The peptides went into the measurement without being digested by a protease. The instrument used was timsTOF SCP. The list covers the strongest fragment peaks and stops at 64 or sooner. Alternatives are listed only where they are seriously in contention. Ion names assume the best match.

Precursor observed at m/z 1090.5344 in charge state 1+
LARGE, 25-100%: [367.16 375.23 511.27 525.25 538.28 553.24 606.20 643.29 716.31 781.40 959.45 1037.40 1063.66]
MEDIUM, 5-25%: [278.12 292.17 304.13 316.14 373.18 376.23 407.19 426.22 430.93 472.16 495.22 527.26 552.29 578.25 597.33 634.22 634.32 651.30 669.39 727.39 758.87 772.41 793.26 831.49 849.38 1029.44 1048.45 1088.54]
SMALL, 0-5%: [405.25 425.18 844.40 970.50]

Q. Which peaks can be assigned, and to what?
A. 375.23 is y3 | 538.28 is y4 | 781.40 is y6 | 367.16 is b4 | 553.24 is b5 | 716.31 is b6 | 844.40 is b7 | 959.45 is b8 | 525.25 is a5 | 407.19 is YKD internal

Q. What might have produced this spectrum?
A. (pyro)-QPTGWYKDL - 99%

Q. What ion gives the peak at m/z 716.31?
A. m/z 716.31 is b6: the first 6 residues (QPTGWY), charge 1+.

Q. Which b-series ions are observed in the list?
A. b4, b5, b6, b7 and b8.

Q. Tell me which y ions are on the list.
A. y3, y4 and y6.

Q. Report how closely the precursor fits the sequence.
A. With a calculated m/z of 1090.5204, the error comes to +12.8 ppm.